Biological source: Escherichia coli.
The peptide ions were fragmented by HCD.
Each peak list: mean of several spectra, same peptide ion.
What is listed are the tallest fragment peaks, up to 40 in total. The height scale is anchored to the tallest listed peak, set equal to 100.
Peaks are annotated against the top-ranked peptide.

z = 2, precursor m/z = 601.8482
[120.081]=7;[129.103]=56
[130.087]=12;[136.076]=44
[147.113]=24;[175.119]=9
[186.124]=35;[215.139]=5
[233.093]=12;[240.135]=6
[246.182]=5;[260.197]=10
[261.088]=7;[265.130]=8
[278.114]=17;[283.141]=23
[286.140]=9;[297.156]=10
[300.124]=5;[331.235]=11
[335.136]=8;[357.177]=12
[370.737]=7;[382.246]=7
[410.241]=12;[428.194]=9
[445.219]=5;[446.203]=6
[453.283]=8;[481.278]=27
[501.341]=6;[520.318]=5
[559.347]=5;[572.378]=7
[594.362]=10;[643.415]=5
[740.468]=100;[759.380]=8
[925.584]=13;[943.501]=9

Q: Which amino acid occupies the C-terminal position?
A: K, lysine.

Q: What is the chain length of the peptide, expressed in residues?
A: A total of 12 residues.

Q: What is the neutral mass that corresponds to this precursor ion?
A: Subtract 1.00728 from the m/z and multiply the result by 2: 1201.682 Da.

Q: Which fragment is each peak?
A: y1 (147.113); y2 (260.197); y3 (331.235); y5 (501.341); y6 (572.378); y7 (643.415); y8 (740.468); y8(2+) (370.737); y10 (925.584); y11(2+) (520.318); b2 (278.114); b3 (335.136); b8 (759.380); b10 (943.501); y1-H2O (129.103); y1-NH3 (130.087); b2-NH3 (261.088); b4-H2O (445.219); b4-NH3 (446.203); internal GK (186.124); internal PAA (240.135); internal PAAG (297.156); internal PAAGI (410.241); internal PAAGIA (481.278); immonium Y (136.076)

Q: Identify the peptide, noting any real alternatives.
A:
- YNGKPAAGIAIK (prob. 0.99)

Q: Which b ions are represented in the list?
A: b2, b3, b8 and b10.

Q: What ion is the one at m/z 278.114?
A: Peak m/z 278.114 -> b2: the first 2 residues (YN), charge 1+.